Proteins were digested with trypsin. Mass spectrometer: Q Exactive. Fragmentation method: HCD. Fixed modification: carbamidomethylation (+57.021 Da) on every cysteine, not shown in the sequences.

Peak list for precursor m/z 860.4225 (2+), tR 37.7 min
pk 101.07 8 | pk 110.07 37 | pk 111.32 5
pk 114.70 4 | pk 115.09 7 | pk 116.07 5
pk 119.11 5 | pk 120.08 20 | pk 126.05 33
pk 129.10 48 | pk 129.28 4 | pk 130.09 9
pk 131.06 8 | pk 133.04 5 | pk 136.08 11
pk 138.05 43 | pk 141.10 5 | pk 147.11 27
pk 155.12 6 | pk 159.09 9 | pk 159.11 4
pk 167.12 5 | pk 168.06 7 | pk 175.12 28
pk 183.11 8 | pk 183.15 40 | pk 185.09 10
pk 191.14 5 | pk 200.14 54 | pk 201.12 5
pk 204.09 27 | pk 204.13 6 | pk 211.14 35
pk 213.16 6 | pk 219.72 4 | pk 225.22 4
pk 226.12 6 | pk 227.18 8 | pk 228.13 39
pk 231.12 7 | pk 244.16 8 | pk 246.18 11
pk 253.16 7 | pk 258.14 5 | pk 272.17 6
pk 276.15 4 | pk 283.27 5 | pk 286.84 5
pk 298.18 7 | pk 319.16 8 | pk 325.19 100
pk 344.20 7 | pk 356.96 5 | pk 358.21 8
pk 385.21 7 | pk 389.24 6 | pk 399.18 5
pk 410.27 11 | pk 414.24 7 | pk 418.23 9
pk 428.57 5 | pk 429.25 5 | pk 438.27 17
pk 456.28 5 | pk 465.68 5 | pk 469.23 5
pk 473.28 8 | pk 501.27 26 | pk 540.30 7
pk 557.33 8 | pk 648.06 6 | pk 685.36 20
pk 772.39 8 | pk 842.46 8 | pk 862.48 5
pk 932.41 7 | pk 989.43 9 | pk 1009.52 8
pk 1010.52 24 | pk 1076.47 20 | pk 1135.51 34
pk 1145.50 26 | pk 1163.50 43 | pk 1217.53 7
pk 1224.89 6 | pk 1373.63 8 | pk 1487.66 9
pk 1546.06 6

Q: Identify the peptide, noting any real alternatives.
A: IRGSSPSSCGSSPLNIT [99%]

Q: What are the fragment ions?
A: y5 = 557.33, b4 = 414.24, b5 = 501.27, b7 = 685.36, b8 = 772.39, b9 = 932.41, b11 = 1076.47, b12 = 1163.50, b14 = 1373.63, y5-NH3 = 540.30, b2-NH3 = 253.16, b12-H2O = 1145.50, a5 = 473.28, a12 = 1135.51, immonium C(cam) = 133.04

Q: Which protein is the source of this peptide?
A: Basic helix-loop-helix ARNT-like protein 1 (BMAL1, O00327), residues 509 to 525.